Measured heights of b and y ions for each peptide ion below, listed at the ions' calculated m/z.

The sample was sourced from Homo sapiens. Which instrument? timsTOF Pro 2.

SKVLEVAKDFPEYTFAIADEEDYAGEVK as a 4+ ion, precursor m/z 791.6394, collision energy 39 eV
(246.181;438) = y2
(315.203;275) = b3
(428.287;204) = b4
(432.245;560) = y4
(485.782;316) = b9^2
(503.282;968) = y5
(557.329;102) = b5
(559.316;469) = b10^2
(656.398;235) = b6
(666.346;703) = y6
(672.364;999) = b12^2
(727.435;357) = b7
(753.896;255) = b13^2
(781.373;469) = y7
(804.419;265) = b14^2
(877.954;612) = b15^2
(910.415;489) = y8
(913.472;612) = b16^2
(970.014;245) = b17^2
(1005.533;479) = b18^2
(1039.458;520) = y9
(1117.625;214) = b10
(1127.568;235) = b20^2
(1154.485;428) = y10
(1225.522;102) = y11
(1338.606;102) = y12
(1506.784;214) = b13

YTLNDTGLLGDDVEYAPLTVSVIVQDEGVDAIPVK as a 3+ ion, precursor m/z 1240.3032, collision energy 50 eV
(343.234;166) = y3
(456.318;100) = y4
(642.382;999) = y6
(878.425;73) = b8
(991.509;160) = b9
(1042.542;67) = y10
(1269.668;166) = y12
(1278.585;253) = b12
(1382.753;67) = y13

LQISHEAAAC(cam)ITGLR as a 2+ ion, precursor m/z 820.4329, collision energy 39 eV
(242.150;299) = b2
(288.203;505) = y2
(345.224;597) = y3
(355.234;562) = b3
(442.266;264) = b4
(559.356;539) = y5
(579.325;436) = b5
(708.367;562) = b6
(719.387;999) = y6
(779.405;528) = b7
(790.424;230) = y7
(850.442;321) = b8
(861.461;402) = y8
(921.479;138) = b9
(932.498;562) = y9
(1061.541;792) = y10
(1198.600;609) = y11
(1285.632;253) = y12
(1295.641;425) = b12
(1398.716;241) = y13

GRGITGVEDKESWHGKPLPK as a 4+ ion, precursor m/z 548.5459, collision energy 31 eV
(244.166;214) = y2
(271.151;51) = b3
(357.250;167) = y3
(384.235;321) = b4
(388.742;94) = y7^2
(454.302;467) = y4
(485.283;279) = b5
(507.272;146) = b10^2
(542.305;999) = b6
(571.794;103) = b11^2
(582.397;51) = y5
(589.819;219) = y10^2
(615.310;47) = b12^2
(639.419;189) = y6
(641.373;926) = b7
(653.867;124) = y11^2
(708.349;51) = b13^2
(711.380;373) = y12^2
(770.416;103) = b8
(775.902;266) = y13^2
(776.478;249) = y7
(776.879;249) = b14^2
(805.390;124) = b15^2
(869.437;180) = b16^2
(885.442;206) = b9
(1049.589;133) = y9
(1142.580;43) = b11
(1178.632;201) = y10

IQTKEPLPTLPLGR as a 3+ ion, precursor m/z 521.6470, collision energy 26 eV
(349.198;973) = b6^2
(377.235;631) = y7^2
(442.277;263) = y4
(600.335;579) = b5
(656.409;579) = y6
(666.400;999) = b12^2
(697.388;526) = b6
(753.462;789) = y7
(963.599;946) = y9

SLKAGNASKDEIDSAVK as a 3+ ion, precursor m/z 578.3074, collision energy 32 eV
(246.181;683) = y2
(400.255;468) = b4
(404.250;316) = y4
(502.767;177) = y9^2
(519.277;430) = y5
(546.283;266) = y10^2
(571.320;911) = b6
(581.801;455) = y11^2
(632.361;126) = y6
(638.823;152) = y12^2
(642.357;177) = b7
(665.336;430) = b13^2
(667.333;809) = y13^2
(702.852;999) = y14^2
(761.404;126) = y7
(766.899;139) = y15^2
(876.431;329) = y8
(972.511;139) = b10
(1004.526;177) = y9
(1091.558;619) = y10
(1162.595;367) = y11
(1333.659;619) = y13

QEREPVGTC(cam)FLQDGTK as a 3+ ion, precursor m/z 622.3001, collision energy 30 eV
(248.160;378) = y2
(258.108;362) = b2
(305.182;716) = y3
(370.190;378) = b6^2
(398.701;205) = b7^2
(420.209;433) = y4
(484.729;409) = y8^2
(529.240;236) = b9^2
(543.252;87) = b4
(548.267;991) = y5
(640.305;629) = b5
(661.352;999) = y6
(723.346;275) = b12^2
(739.373;173) = b6
(796.395;346) = b7
(804.396;354) = y14^2
(808.420;677) = y7
(897.442;275) = b8
(968.451;456) = y8
(1057.473;724) = b9
(1126.520;551) = y10
(1322.641;94) = y12

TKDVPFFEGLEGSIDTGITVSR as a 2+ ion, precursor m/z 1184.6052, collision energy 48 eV
(262.151;174) = y2
(632.373;999) = y6
(733.420;869) = y7
(1048.563;391) = y10
(1263.626;174) = b11
(1520.763;145) = b14

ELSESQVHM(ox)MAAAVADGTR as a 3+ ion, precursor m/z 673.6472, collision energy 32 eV
(330.166;617) = b3
(333.188;548) = y3
(459.209;245) = b4
(519.252;999) = y5
(529.235;98) = b9^2
(546.241;568) = b5
(618.321;264) = y6
(623.787;598) = y12^2
(673.321;333) = y13^2
(689.358;774) = y7
(760.395;500) = y8
(780.867;842) = y15^2
(831.432;235) = y9
(845.388;98) = y16^2
(888.904;617) = y17^2
(1109.508;274) = y11

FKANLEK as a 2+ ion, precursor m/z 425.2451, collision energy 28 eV
(276.155;999) = y2
(276.171;305) = b2
(347.208;319) = b3
(389.239;597) = y3
(461.251;208) = b4
(574.320;611) = y5
(574.335;555) = b5
(702.414;597) = y6

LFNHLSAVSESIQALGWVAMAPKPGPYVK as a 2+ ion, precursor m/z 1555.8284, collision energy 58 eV
(563.319;141) = y5
(625.346;423) = b5
(660.372;118) = y6
(885.519;329) = y8
(956.556;552) = y9
(1610.854;129) = b15
(1613.887;999) = y15

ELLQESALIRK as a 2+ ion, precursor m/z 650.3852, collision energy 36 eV
(243.134;228) = b2
(303.214;409) = y2
(356.218;574) = b3
(416.298;79) = y3
(484.277;283) = b4
(529.382;189) = y4
(600.419;425) = y5
(687.451;920) = y6
(816.494;999) = y7
(884.472;244) = b8
(944.552;850) = y8
(1057.636;716) = y9
(1170.720;165) = y10